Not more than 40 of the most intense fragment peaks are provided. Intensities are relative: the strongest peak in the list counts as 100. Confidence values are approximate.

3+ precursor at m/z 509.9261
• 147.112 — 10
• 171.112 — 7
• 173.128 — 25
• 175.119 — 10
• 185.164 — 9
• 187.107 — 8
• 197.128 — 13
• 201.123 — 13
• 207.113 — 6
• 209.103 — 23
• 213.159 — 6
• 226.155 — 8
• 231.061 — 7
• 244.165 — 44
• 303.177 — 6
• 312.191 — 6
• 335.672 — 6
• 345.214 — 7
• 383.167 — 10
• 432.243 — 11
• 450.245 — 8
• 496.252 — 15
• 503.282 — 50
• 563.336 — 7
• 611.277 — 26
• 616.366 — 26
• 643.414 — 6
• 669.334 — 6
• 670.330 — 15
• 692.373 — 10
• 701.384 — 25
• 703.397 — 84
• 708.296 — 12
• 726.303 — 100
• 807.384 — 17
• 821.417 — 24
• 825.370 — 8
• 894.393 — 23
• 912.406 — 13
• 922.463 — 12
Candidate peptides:
1) HASSLDDVSLASTPK, near certain
Elemental formula: C64H106N18O25; Monoisotopic mass: 1526.7577 Da; Precursor error: -0.8 ppm; Intensity explained: 74%; Backbone bonds with an ion: 12 of 14; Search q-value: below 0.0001; Source protein: Nucleoprotein TPR (TPR, P12270); Position in protein: 629-643; Protein's organism: Homo sapiens; Observed mass: 1526.756 Da; Specificity: one end was not made by the enzyme; Order not shown by the fragments: H1-A2
Fragment annotation:
* 147.112 = y1
* 244.165 = y2
* 345.214 = y3
* 432.243 = y4
* 503.282 = y5
* 616.366 = y6
* 703.397 = y7
* 209.103 = b2
* 383.167 = b4
* 496.252 = b5
* 611.277 = b6
* 726.303 = b7
* 825.370 = b8
* 912.406 = b9
* 226.155 = y2-H2O
* 450.245 = y9-H2O^2
* 708.296 = b7-H2O
* 894.393 = b9-H2O
* 173.128 = int(SL-CO)
* 187.107 = int(VS)
* 201.123 = int(SL)
* 231.061 = int(DD)

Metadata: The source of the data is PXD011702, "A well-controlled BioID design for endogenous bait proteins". organism=Homo sapiens. The study develops a BioID proximity-labelling design for endogenous p53 in which a T2A-BirA* module is knocked into the TP53 locus and a base editor converts T2A cleavage into a p53-BirA* fusion, giving isogenic control and bait populations. Endogenous-design samples are compared with forced overexpression of p53-BirA* and parental controls by label-free quantification after doxorubicin treatment, in biological triplicate. Sample conditions: strain: HCT116; material: cells; treatment: doxorubicin and biotin; dose: doxorubicin 1 µM; biotin 50 µM; time: 24 h; medium: McCoy's 5A with dialyzed FBS; extract: streptavidin enrichment of biotinylated proteins. enzyme=trypsin. Spectrometer: Q Exactive. Peaks come from MaxQuant's processed lists, in which most multiply charged fragments are given as 1+.